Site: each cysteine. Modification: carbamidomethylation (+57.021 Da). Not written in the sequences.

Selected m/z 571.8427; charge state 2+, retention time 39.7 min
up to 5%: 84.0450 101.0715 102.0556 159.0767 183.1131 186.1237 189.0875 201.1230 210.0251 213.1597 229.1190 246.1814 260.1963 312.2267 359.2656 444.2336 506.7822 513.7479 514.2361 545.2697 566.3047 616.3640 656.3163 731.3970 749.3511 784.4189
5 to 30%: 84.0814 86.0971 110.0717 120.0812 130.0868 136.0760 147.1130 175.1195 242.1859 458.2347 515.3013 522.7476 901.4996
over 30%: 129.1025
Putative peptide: IKGLDQELVK
Confidence in the match: 99%
PTMs: none | Precursor mass error: +0.2 ppm | Cleavages seen: 7 of 9 | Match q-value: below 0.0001 | Source protein: Charged multivesicular body protein 5 (Esi_0090_0068, D8LTZ1) | Protein positions: 109-118 | Species: Ectocarpus siliculosus | Observed mass: 1141.671 Da
Marked peaks: 147.1130 y1, 246.1814 y2, 359.2656 y3, 616.3640 y5, 731.3970 y6, 901.4996 y8, 515.3013 y9 2+, 242.1859 b2, 784.4189 b7, 129.1025 y1-H2O, 130.0868 y1-NH3, 84.0450 E-H2O immonium, 84.0814 K-NH3 immonium, 86.0971 L/I immonium, 101.0715 Q immonium, 102.0556 E immonium

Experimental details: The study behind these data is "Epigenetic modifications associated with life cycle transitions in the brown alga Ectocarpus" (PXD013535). Origin (species): Ectocarpus siliculosus. Conditions of this sample: strain: Ec32; material: histones from isolated nuclei; extract: acid-extracted histones, SDS-PAGE gel band, protease digest. Cleaved with trypsin. Recorded with HCD fragmentation (instrument: Q Exactive HF-X).